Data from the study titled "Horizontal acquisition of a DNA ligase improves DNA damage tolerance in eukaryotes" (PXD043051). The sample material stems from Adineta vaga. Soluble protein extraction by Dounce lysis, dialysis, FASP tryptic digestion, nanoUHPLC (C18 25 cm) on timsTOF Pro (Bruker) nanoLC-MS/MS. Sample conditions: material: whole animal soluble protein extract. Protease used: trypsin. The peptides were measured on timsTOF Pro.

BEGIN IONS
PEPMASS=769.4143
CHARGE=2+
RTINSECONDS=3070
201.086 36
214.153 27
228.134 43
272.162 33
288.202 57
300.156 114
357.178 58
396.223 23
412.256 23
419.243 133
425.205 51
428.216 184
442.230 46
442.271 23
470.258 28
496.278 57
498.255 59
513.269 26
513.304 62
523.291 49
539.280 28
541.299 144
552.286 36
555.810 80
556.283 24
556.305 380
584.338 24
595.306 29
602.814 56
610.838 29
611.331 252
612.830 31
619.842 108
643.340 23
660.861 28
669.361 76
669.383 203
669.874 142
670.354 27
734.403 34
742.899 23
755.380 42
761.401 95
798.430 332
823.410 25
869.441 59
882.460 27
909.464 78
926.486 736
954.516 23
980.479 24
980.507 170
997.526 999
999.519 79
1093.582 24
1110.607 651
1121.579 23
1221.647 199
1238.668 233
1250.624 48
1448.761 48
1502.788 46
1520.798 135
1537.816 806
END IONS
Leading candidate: AEVQLAQEIHMIR
Estimated confidence: near certain, 99%
Next best: none in contention
PTMs: none
Chemical formula: C66H112N20O20S
Theoretical neutral mass: 1536.8082 Da
Bond coverage: 10 of 12
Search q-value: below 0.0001
Residues the ladder does not order: A1-E2, I12-R13
Peak assignments: 201.086 is b_2+, 228.134 is int. VQ, 272.162 is a_3+, 288.202 is y_2+, 300.156 is b_3+, 357.178 is int. EVQ, 412.256 is int. VQLA, 419.243 is y_3+, 428.216 is b_4+, 442.230 is int. LAQE, 470.258 is int. EVQL, 513.304 is a_5+, 523.291 is b_5-H2O+, 539.280 is y_4-NH3+, 541.299 is b_5+, 555.810 is y_9++, 556.305 is y_4+, 595.306 is b_6-NH3+, 610.838 is y_10-H2O++, 611.331 is y_10-NH3++, 619.842 is y_10++, 660.861 is y_11-NH3++, 669.383 is y_5+, 798.430 is y_6+, 869.441 is b_8+, 909.464 is y_7-NH3+, 926.486 is y_7+, 980.507 is y_8-NH3+, 997.526 is y_8+, 1093.582 is y_9-NH3+, 1110.607 is y_9+, 1221.647 is y_10-NH3+, 1238.668 is y_10+, 1250.624 is b_11+, 1448.761 is y_12-H2O+, 1537.816 is p+